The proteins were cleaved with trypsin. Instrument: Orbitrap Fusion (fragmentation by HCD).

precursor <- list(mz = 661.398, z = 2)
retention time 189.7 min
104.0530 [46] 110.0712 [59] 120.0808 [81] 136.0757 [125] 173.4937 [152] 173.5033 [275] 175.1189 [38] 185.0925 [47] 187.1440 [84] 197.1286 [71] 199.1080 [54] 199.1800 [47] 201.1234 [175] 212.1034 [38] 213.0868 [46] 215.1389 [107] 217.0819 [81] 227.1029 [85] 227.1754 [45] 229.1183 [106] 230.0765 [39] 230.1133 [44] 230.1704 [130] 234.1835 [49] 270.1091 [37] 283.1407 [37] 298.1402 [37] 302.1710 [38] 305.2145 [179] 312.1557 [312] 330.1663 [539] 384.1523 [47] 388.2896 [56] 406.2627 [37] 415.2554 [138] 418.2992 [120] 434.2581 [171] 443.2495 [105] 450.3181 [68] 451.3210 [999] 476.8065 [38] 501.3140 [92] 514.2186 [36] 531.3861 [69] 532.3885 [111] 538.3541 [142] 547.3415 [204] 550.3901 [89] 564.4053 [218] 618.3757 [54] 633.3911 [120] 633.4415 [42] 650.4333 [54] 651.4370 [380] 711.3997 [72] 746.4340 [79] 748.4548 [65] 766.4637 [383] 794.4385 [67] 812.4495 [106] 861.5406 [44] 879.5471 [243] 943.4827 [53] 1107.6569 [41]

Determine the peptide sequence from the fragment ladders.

With a charge of 2+, the precursor at m/z 661.398 amounts to 1320.781 Da as a neutral molecule.

For the y series, read from the C-terminus and start from water plus a proton (19.018):
y1 451.3210: +432.3032 = K(+304.21)
y2 564.4053: +113.0843 = L/I
y3 651.4370: +87.0317 = S
y4 766.4637: +115.0267 = D
y5 879.5471: +113.0834 = L/I
y7 1107.6569: +228.1098 = perhaps D + L/I, or E + V, or M + P (order unknown)
From: last y ion; to: whole peptide (MH+); difference: 214.13 = perhaps L/I + T (order unknown)

b series, N-terminal end first, starting from the mass of a proton (1.007):
b2 215.1389: +214.1316 = perhaps L/I + T (order unknown)
b3 330.1663: +115.0274 = D
b4 443.2495: +113.0832 = L/I

Sequence with mass gaps: [gap 214.1316]DLLDSLK(tmtpro). Each L may be isoleucine.

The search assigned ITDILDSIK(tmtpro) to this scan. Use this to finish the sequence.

- IT: calculated 214.132, observed 214.1316
The whole peptide comes to 1320.783 Da, against 1320.781 measured.

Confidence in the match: 0.99
Fragment ions:
y_1 451.32
y_2 564.41
y_3 651.44
y_4 766.46
y_5 879.55
y_7 1107.66
b_2 215.14
b_3 330.17
b_4 443.25
y_4-H2O 748.45
y_5-H2O 861.54
b_2-H2O 197.13
b_3-H2O 312.16
a_2 187.14
a_3 302.17
a_4 415.26
int(IL-CO) 199.18
int(SI) 201.12
int(TD) 217.08
int(IL) 227.18
int(DI) 229.12
tag ion 305.21